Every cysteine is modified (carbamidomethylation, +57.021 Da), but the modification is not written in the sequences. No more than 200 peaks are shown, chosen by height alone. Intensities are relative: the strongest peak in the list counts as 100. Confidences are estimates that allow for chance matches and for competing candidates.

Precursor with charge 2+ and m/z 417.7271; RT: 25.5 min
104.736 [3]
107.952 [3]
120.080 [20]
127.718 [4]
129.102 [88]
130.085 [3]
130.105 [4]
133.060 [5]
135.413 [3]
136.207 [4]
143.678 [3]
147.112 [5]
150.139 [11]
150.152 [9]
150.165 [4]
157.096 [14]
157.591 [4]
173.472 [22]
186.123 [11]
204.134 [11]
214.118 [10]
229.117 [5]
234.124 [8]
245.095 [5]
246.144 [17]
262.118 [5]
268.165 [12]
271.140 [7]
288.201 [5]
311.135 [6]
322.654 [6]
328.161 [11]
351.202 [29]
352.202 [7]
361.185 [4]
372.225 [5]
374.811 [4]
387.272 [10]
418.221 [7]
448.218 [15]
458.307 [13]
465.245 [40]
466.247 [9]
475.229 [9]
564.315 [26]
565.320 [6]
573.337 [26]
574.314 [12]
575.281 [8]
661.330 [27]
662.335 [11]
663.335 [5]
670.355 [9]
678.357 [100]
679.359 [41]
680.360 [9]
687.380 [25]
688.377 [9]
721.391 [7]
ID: GVNVNFGK (99%)
Molecular formula: C37H59N11O11; Monoisotopic mass: 833.4396 Da; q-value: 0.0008; Protein's organism: Schizosaccharomyces japonicus; Order not fixed by the main ion series: G1-V2
Assigned peaks: 147.112 = y1 | 204.134 = y2 | 351.202 = y3 | 465.245 = y4 | 564.315 = y5 | 678.357 = y6 | 157.096 = b2 | 271.140 = b3 | 130.085 = y1-NH3 | 186.123 = y2-H2O | 448.218 = y4-NH3 | 661.330 = y6-NH3 | 129.102 = a2 | 214.118 = VN internal | 234.124 = NF-CO internal | 262.118 = NF internal | 328.161 = NVN internal | 361.185 = VNF internal | 475.229 = NVNF internal | 120.080 = Imm-F | 130.105 = a2 isotope | 352.202 = y3 isotope | 466.247 = y4 isotope | 565.320 = y5 isotope | 662.335 = y6-NH3 isotope | 663.335 = y6-NH3 2nd isotope | 679.359 = y6 isotope | 680.360 = y6 2nd isotope

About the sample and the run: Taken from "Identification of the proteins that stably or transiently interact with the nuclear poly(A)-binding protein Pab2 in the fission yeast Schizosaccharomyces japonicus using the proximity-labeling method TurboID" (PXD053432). The sample originates from Schizosaccharomyces japonicus. The sample: material: vegetative cells; genotype: parental strain (untagged); treatment: no bait (parental control); extract: streptavidin enrichment of biotinylated proteins. Enzyme: trypsin. The instrument was Orbitrap Fusion, and the fragmentation method was HCD.